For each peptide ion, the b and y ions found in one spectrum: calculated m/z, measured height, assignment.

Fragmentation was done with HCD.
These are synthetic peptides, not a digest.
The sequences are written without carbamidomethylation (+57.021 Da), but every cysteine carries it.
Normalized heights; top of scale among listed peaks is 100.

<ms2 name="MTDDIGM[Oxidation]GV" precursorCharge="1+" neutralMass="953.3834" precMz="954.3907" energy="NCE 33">
<mz>175.1077 233.0954 322.1431 348.1224 379.1646 463.1493 492.2487 576.2334 633.2549</mz>
<abundance>3 32 22 10 12 100 4 5 9</abundance>
<ion>"y2" "b2" "y3" "b3" "y4" "b4" "y5" "b5" "b6"</ion>
</ms2>

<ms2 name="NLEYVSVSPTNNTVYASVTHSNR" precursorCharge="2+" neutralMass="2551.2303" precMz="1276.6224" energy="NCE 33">
<mz>175.1190 228.1343 357.1768 376.1939 513.2528 520.2402 614.3005 619.3086 706.3406 713.3689 800.4009 830.9055 871.4380 874.4215 1034.5013 1133.5698 1234.6174 1348.6604 1462.7034 1563.7510 1660.8038 1747.8358 1846.9042 1933.9363</mz>
<abundance>13 100 91 11 22 47 31 13 10 11 33 9 32 6 48 19 13 14 9 8 75 64 11 27</abundance>
<ion>"y1" "b2" "b3" "y3" "y4" "b4" "y5" "b5" "b6" "y6" "y7" "y15(2+)" "y8" "y16(2+)" "y9" "y10" "y11" "y12" "y13" "y14" "y15" "y16" "y17" "y18"</ion>
</ms2>

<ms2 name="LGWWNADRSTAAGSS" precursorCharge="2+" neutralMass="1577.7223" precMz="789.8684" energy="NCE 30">
<mz>106.0499 171.1128 193.0819 250.1034 321.1405 357.1921 392.1776 543.2714 594.2833 611.7760 629.8018 665.3204 693.8311 728.3515 736.3584 851.3854 922.4225 999.4796 1036.4653 1187.5592 1222.5447 1258.5963 1329.6334 1386.6549 1465.6455</mz>
<abundance>10 9 34 12 14 62 9 20 10 11 12 7 7 5 14 31 47 12 100 24 80 31 22 17 8</abundance>
<ion>"y1" "b2" "y2" "y3" "y4" "b3" "y5" "b4" "b10(2+)" "y12(2+)" "b11(2+)" "b12(2+)" "b13(2+)" "b6" "y8" "y9" "y10" "b8" "y11" "b10" "y12" "b11" "b12" "b13" "y14"</ion>
</ms2>

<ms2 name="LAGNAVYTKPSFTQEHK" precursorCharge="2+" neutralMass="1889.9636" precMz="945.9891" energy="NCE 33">
<mz>147.1128 185.1284 242.1499 356.1928 413.2143 427.2299 508.2822 526.2984 541.2729 551.2880 1365.6797 1478.7638</mz>
<abundance>6 28 4 5 66 1 3 39 3 1 100 11</abundance>
<ion>"y1" "b2" "b3" "b4" "y3" "b5" "b10(2+)" "b6" "y4" "y9(2+)" "y11" "b14"</ion>
</ms2>

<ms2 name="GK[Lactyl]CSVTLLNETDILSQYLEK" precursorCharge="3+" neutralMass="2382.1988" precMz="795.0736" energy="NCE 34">
<mz>147.1128 258.1448 276.1554 389.2395 497.2844 552.3028 680.3614 767.3934 880.4775 993.5615 1108.5885 1119.0540 1209.6361 1338.6787</mz>
<abundance>100 95 27 44 13 30 14 82 72 25 56 31 38 17</abundance>
<ion>"y1" "b2" "y2" "y3" "y8(2+)" "y4" "y5" "y6" "y7" "y8" "y9" "b19(2+)" "y10" "y11"</ion>
</ms2>

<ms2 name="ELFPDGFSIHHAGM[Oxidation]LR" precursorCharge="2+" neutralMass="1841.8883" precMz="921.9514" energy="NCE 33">
<mz>175.1190 243.1339 288.2030 492.2599 563.2970 592.8033 621.3140 700.3559 727.3539 800.8881 837.4148 857.4301 950.4989 1037.5309 1143.5470 1241.6207 1453.7004 1600.7689</mz>
<abundance>45 95 24 16 35 6 45 71 100 23 51 7 7 42 7 16 34 8</abundance>
<ion>"y1" "b2" "y2" "y4" "y5" "y10(2+)" "y11(2+)" "y6" "y13(2+)" "y14(2+)" "y7" "y15(2+)" "y8" "y9" "b10" "y11" "y13" "y14"</ion>
</ms2>

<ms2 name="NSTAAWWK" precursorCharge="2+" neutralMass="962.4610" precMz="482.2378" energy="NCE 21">
<mz>147.1128 202.0822 303.1299 331.1765 333.1921 374.1670 381.7003 425.2163 445.2041 519.2714 590.3085 631.2834 661.3456 762.3933 849.4254</mz>
<abundance>8 54 7 2 15 4 4 8 3 16 36 2 72 100 21</abundance>
<ion>"y1" "b2" "b3" "y5(2+)" "y2" "b4" "y6(2+)" "y7(2+)" "b5" "y3" "y4" "b6" "y5" "y6" "y7"</ion>
</ms2>

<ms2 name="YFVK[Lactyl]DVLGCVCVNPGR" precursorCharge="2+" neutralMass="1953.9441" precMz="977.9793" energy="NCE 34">
<mz>175.1190 232.1404 311.1390 329.1932 410.2074 443.2361 542.3045 725.3505 1345.6351</mz>
<abundance>100 21 57 45 16 25 11 30 13</abundance>
<ion>"y1" "y2" "b2" "y3" "b3" "y4" "y5" "b5" "y12"</ion>
</ms2>

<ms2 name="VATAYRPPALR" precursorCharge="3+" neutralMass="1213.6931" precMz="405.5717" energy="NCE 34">
<mz>171.1128 175.1190 228.6501 272.1605 277.1765 288.2030 355.2270 359.2401 428.7374 436.7587 456.2929 464.2560 472.2773 522.8011 553.3456 558.3196 759.4148 856.4676 927.5047</mz>
<abundance>23 54 2 1 16 4 6 4 2 22 13 4 27 83 100 66 1 12 8</abundance>
<ion>"b2" "y1" "y4(2+)" "b3" "y5(2+)" "y2" "y6(2+)" "y3" "b8(2+)" "y7(2+)" "y4" "b9(2+)" "y8(2+)" "y9(2+)" "y5" "y10(2+)" "b7" "b8" "b9"</ion>
</ms2>

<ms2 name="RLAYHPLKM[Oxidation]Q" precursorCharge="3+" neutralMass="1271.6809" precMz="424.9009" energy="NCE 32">
<mz>147.0764 294.1118 316.6754 321.1795 341.2296 369.7059 422.2068 426.2480 490.2954 504.2929 535.2908 632.3436 641.3518 851.4886</mz>
<abundance>13 11 13 15 14 6 9 11 5 100 7 14 45 3</abundance>
<ion>"y1" "y2" "y5(2+)" "b5(2+)" "b3" "b6(2+)" "y3" "b7(2+)" "b8(2+)" "b4" "y4" "y5" "b5" "b7"</ion>
</ms2>